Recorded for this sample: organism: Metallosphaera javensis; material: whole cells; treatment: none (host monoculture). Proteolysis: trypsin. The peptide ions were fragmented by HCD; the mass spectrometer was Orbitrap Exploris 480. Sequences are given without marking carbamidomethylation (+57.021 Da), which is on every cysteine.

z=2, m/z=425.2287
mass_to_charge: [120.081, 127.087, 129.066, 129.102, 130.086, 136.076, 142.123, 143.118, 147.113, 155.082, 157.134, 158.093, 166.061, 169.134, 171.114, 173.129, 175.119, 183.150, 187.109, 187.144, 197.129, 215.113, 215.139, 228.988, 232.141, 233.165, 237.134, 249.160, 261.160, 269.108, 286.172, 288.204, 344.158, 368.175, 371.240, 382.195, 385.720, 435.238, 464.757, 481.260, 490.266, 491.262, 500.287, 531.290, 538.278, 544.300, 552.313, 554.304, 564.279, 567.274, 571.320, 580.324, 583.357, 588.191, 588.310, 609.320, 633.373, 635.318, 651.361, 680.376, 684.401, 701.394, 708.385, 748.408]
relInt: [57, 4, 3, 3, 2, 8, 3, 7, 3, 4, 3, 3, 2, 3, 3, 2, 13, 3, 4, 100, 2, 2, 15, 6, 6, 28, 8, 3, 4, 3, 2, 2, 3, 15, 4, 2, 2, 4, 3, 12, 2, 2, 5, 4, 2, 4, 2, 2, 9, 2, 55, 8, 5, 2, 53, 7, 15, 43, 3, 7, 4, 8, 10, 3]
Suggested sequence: TLAEM[Oxidation]LR
Match probability: 0.99
Alternatives: nothing close
Modifications: oxidation on M5 | Molecular formula: C35H64N10O12S | Theoretical neutral mass: 848.4426 Da | Mass error: +0.3 ppm | Bonds covered: 6 of 6
Annotated peaks:
| m/z | ion |
|---|---|
| 175.119 | y1 |
| 288.204 | y2 |
| 435.238 | y3 |
| 564.279 | y4 |
| 635.318 | y5 |
| 748.408 | y6 |
| 215.139 | b2 |
| 286.172 | b3 |
| 158.093 | y1-NH3 |
| 371.240 | y3-CH4SO |
| 571.320 | y5-CH4SO |
| 684.401 | y6-CH4SO |
| 197.129 | b2-H2O |
| 187.144 | a2 |